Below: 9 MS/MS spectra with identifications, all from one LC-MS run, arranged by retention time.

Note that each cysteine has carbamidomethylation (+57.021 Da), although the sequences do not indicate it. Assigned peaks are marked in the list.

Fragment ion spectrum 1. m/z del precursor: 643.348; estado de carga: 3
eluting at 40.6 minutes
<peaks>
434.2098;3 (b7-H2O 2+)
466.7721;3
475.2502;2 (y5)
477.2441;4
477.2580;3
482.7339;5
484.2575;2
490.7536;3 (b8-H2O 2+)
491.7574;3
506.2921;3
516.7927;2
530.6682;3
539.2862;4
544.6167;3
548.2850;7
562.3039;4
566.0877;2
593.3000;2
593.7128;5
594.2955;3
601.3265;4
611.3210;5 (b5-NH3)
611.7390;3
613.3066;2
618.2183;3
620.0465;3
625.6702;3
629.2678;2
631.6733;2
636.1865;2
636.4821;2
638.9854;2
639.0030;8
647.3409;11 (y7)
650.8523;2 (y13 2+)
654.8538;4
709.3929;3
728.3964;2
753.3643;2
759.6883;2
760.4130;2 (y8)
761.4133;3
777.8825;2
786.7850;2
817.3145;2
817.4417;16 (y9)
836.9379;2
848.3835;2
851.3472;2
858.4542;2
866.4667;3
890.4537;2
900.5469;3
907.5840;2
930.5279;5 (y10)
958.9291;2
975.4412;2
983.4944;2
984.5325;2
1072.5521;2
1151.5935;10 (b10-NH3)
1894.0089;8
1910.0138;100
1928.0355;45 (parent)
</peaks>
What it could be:
#1 QKENKPCILGLATGSSPK (fairly high, 90%)
Formula: C82H142N24O27S
Intensity explained: 29%
Bonds covered: 6 of 17
Observed mass: 1927.022 Da
Residues the ladder does not order: Q1-K5, P6-I8, A12-T13, G14-K18

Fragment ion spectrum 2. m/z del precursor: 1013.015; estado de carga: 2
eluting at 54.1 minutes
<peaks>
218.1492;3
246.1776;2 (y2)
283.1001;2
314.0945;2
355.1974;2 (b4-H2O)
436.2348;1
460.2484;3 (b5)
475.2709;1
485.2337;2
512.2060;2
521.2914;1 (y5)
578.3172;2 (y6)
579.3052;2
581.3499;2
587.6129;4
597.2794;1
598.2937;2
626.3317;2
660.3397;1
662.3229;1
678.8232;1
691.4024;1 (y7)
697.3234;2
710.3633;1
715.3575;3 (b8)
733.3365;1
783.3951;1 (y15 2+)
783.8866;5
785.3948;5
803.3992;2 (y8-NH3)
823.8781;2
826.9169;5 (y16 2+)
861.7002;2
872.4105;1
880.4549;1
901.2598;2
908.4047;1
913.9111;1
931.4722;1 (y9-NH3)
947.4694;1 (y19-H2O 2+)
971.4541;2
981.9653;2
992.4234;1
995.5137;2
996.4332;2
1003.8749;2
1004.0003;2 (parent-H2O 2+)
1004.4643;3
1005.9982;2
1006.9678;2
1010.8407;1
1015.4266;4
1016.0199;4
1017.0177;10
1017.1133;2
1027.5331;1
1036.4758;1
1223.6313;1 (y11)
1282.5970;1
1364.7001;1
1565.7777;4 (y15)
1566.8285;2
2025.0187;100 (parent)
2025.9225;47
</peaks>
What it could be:
#1 LTSASPSASFQQEIGSSTVK (fairly high, 90%)
Formula: C86H141N23O33
Intensity explained: 47%
Bonds covered: 8 of 19
Observed mass: 2024.015 Da
Residues the ladder does not order: L1-A4, P6-A8, F10-E13, S16-T18, V19-K20

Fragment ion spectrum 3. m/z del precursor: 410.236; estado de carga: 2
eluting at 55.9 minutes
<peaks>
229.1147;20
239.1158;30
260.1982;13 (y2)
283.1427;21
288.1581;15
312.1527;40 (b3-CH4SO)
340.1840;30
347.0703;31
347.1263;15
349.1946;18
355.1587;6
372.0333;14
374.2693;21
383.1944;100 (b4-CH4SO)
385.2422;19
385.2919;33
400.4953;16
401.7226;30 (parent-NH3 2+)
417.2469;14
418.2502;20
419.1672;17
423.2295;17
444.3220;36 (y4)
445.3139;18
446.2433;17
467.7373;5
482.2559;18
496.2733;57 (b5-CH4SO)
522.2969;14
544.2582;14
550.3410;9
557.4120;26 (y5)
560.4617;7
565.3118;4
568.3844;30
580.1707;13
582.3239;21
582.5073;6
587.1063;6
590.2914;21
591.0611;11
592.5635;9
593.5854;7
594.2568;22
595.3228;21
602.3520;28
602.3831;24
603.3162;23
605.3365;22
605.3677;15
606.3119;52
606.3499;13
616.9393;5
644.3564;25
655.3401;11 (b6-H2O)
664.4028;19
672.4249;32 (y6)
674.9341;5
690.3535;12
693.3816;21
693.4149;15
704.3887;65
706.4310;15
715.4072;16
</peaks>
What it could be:
#1 M(ox)DIALLK (fairly high, 90%)
Formula: C36H66N8O11S
Intensity explained: 26%
Bonds covered: 4 of 6
Observed mass: 818.457 Da
Residues the ladder does not order: A4-L5, L6-K7

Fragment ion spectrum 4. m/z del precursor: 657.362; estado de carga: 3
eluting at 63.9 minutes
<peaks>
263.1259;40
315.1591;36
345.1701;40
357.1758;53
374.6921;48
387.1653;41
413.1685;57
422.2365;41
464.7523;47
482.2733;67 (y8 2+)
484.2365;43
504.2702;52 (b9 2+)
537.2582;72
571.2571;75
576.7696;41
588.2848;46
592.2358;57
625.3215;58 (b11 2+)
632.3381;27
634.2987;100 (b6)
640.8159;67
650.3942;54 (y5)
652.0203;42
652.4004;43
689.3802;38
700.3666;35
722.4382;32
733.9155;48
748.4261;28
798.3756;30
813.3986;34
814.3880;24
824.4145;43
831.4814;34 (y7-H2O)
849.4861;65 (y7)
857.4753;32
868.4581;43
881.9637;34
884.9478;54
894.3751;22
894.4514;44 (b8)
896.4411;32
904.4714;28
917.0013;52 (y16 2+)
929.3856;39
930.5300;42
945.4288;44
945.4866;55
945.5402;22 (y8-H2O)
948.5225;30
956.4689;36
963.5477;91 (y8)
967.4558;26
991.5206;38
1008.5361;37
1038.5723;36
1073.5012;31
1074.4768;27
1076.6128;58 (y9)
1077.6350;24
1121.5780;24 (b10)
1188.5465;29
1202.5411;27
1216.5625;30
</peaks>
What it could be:
#1 HAAPEQLFLNQASFIKR (fairly high, 90%)
Formula: C90H140N26O24
Intensity explained: 26%
Bonds covered: 7 of 16
Observed mass: 1969.064 Da
Residues the ladder does not order: A2-Q6, L7-F8, S13-R17

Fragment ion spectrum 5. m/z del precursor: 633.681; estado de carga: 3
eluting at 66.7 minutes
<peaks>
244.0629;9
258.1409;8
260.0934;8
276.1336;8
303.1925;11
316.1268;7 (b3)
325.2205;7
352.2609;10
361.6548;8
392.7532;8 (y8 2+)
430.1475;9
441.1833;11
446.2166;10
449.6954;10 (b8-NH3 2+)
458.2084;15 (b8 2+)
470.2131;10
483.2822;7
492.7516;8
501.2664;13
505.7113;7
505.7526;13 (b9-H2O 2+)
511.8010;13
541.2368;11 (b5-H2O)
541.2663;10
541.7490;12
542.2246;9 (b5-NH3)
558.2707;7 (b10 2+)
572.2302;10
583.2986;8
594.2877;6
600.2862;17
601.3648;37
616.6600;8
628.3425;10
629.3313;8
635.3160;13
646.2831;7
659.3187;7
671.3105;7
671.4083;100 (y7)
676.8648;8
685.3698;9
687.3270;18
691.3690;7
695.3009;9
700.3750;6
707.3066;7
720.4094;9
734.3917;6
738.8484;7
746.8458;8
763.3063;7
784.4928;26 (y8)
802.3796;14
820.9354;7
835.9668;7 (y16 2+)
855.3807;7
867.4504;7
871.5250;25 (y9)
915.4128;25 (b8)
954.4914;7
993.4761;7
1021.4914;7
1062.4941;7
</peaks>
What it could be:
#1 NNSDKIENLSIGLSIPGK (fairly high, 90%)
Formula: C81H139N23O29
Intensity explained: 35%
Bonds covered: 6 of 17
Observed mass: 1898.021 Da
Residues the ladder does not order: D4-N8, G12-K18

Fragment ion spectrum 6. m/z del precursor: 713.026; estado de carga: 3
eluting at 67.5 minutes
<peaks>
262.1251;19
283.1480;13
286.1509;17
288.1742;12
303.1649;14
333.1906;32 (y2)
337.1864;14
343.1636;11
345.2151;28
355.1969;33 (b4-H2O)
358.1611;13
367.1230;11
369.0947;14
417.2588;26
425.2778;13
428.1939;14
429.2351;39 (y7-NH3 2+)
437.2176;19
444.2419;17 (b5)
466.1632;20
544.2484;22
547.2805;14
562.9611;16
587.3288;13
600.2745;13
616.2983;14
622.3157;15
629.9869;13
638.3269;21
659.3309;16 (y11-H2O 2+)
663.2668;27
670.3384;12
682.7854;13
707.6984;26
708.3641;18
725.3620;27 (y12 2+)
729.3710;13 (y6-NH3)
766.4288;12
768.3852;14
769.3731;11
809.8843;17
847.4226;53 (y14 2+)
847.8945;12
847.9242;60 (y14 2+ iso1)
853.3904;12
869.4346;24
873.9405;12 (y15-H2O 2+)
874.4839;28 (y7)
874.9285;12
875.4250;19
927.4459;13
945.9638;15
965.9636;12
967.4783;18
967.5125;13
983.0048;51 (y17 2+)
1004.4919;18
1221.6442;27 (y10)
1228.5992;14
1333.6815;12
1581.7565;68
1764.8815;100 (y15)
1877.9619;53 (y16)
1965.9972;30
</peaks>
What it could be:
#1 TASLAIMNNPSYKLNADWK (fairly high, 90%)
Formula: C95H149N25O29S
Intensity explained: 40%
Bonds covered: 8 of 18
Observed mass: 2136.056 Da
Residues the ladder does not order: T1-A2, I6-M7, P10-Y12, K13-D17, W18-K19

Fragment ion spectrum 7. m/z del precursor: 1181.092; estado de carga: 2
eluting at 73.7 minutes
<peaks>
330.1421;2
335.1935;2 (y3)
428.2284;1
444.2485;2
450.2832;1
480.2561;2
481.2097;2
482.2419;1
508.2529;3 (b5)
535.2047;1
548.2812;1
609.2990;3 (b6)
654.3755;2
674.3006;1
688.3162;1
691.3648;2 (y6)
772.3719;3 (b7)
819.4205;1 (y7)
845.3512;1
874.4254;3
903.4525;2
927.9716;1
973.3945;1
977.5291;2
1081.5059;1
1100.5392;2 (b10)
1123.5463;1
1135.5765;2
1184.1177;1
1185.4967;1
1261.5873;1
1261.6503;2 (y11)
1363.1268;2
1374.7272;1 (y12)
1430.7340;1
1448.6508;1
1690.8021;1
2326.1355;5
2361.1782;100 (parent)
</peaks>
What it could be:
#1 FGGFVTYTNLQSNIQDQISTK (fairly high, 90%)
Formula: C105H161N27O35
Intensity explained: 73%
Bonds covered: 8 of 20
Observed mass: 2360.169 Da
Residues the ladder does not order: F1-V5, T8-N9, Q11-I14, D16-I18, S19-K21

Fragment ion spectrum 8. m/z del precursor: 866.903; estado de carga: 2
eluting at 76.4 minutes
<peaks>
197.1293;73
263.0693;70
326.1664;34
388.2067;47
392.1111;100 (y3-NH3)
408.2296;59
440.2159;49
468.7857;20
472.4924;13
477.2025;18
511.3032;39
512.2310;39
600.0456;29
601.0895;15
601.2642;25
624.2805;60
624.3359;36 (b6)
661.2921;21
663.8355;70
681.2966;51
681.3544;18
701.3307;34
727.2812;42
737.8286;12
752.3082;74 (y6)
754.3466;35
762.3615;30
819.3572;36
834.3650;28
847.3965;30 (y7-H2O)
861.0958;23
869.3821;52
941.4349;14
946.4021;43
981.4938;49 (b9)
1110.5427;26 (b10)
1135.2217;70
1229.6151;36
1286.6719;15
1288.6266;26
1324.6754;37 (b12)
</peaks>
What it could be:
#1 NIPVEADEIETLM(ox)NE (fairly high, 90%)
Formula: C72H117N17O30S
Intensity explained: 22%
Bonds covered: 4 of 14
Observed mass: 1731.791 Da
Residues the ladder does not order: N1-A6, D7-I9, T11-L12, M13-E15

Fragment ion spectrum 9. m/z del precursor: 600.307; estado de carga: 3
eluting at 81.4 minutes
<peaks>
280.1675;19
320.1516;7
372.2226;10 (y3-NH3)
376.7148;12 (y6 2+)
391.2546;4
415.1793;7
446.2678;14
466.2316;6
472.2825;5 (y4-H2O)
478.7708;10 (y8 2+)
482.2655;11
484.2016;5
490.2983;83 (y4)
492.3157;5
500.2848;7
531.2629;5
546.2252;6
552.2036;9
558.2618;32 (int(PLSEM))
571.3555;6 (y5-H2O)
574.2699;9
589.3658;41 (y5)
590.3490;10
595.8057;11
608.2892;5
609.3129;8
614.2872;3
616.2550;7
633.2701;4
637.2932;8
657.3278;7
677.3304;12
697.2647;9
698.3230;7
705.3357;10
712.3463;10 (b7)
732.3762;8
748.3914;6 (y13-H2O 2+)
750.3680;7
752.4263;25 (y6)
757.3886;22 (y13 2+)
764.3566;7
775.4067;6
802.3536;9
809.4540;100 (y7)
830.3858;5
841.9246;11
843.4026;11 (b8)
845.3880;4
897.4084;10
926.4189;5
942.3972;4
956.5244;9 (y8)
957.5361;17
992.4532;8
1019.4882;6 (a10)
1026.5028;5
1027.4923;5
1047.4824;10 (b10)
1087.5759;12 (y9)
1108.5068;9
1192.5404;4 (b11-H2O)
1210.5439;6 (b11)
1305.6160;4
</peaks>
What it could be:
#1 ADVPLSEMFGYVTTLR (fairly high, 90%)
Formula: C81H127N19O25S
Intensity explained: 55%
Bonds covered: 7 of 15
Observed mass: 1797.899 Da
Residues the ladder does not order: A1-V3, P4-E7, T13-R16

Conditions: Species: Flavobacterium johnsoniae. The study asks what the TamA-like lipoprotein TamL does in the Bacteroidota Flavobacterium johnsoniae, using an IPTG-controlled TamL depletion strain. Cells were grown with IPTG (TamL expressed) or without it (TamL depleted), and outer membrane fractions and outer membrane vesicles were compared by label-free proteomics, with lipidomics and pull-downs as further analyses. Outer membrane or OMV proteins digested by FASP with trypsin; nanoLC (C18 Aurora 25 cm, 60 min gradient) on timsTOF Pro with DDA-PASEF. Conditions of this sample: medium: CYE medium. Digested with trypsin. The measurements were made on timsTOF Pro.